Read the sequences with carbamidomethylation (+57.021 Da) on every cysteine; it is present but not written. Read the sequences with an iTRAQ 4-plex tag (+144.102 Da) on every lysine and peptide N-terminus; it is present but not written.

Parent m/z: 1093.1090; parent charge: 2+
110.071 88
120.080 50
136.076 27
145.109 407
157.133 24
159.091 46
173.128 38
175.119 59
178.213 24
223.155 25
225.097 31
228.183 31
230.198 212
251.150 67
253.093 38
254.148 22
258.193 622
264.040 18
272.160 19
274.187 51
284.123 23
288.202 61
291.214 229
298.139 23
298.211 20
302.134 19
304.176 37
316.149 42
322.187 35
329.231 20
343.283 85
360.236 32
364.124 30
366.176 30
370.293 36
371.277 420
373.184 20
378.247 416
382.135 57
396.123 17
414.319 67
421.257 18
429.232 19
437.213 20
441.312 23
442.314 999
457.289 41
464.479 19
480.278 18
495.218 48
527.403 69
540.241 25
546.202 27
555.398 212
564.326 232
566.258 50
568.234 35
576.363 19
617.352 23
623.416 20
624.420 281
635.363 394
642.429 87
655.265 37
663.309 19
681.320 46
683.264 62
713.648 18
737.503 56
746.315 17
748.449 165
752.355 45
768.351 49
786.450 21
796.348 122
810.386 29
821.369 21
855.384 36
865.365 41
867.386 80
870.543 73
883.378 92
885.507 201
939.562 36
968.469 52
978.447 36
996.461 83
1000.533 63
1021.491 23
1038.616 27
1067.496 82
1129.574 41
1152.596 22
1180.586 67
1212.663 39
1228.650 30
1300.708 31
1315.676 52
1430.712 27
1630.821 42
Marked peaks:
- 110.07: imm(H)
- 145.11: intact tag
- 159.09: imm(W)
- 223.16: int(HL-CO)
- 225.10: int(DH-CO)
- 230.20: a1
- 251.15: int(HL)
- 253.09: int(DH)
- 254.15: int(ALS-H2O)
- 258.19: b1
- 272.16: int(ALS)
- 274.19: y1-NH3
- 284.12: int(DSV-H2O)
- 291.21: y1
- 298.14: int(SID-H2O)
- 298.21: int(IAL)
- 302.13: int(DSV)
- 316.15: int(SID)
- 322.19: int(HLA)
- 343.28: a2
- 360.24: y2-H2O
- 364.12: int(EDH-H2O)
- 366.18: int(DHL)
- 371.28: b2
- 378.25: y2
- 382.14: int(EDH)
- 414.32: a3
- 429.23: int(LSID)
- 437.21: int(DHLA)
- 442.31: b3
- 495.22: int(EDHL)
- 527.40: a4
- 555.40: b4
- 564.33: y3
- 617.35: y4-H2O
- 624.42: b5-H2O
- 635.36: y4
- 642.43: b5
- 737.50: b6-H2O
- 748.45: y5
- 870.54: b7
- 885.51: y6
- 939.56: b8-H2O
- 1000.53: y7
- 1129.57: y8
- 1228.65: y9
- 1300.71: b11
- 1315.68: y10
- 1430.71: y11
- 1630.82: y13
Ranking:
* LIALSIDSVEDHLAWSK | 99%
Modifications: only the fixed ones | Molecular formula: C94[13C]6H161N23[15N]2O29 | Theoretical neutral mass: 2184.2034 Da | Share of listed intensity explained: 77% | Protein: Peroxiredoxin-6 (Prdx6, O08709) | Location: 68-84 | Species: Mus musculus | Neutral mass: 2184.203 Da | Order not fixed by the main ion series: none

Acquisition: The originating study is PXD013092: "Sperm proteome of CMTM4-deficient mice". The sample analysed here came from Mus musculus. Conditions of this sample: material: sperm; itraq mix: Cmtm4 knockout and wild type. Proteins were cut into peptides with trypsin. The instrument used was Q Exactive.